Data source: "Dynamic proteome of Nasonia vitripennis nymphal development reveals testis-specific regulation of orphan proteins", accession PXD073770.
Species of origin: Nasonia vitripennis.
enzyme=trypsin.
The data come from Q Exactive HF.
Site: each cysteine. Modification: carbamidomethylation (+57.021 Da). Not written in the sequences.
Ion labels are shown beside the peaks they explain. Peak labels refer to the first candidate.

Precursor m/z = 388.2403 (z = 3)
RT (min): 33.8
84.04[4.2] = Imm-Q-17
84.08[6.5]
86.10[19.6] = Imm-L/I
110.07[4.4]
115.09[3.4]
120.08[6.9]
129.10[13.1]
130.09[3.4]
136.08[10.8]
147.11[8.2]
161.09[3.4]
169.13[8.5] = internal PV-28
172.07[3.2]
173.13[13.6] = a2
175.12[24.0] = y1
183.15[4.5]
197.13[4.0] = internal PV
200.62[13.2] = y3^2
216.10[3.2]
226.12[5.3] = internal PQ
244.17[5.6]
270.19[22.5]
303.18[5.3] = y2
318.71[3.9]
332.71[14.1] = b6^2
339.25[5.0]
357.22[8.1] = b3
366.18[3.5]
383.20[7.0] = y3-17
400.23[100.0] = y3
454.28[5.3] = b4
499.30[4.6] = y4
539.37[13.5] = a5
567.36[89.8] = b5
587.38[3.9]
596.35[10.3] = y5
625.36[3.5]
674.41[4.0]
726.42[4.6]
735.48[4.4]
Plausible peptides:
- SLRPIPVPQR	99%
Modifications: none
Calculated monoisotopic mass: 1161.6982 Da
Error: +0.7 ppm
Intensity explained: 73%
Bonds covered: 7 of 9
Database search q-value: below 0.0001
Species: Nasonia vitripennis
Neutral mass: 1161.699 Da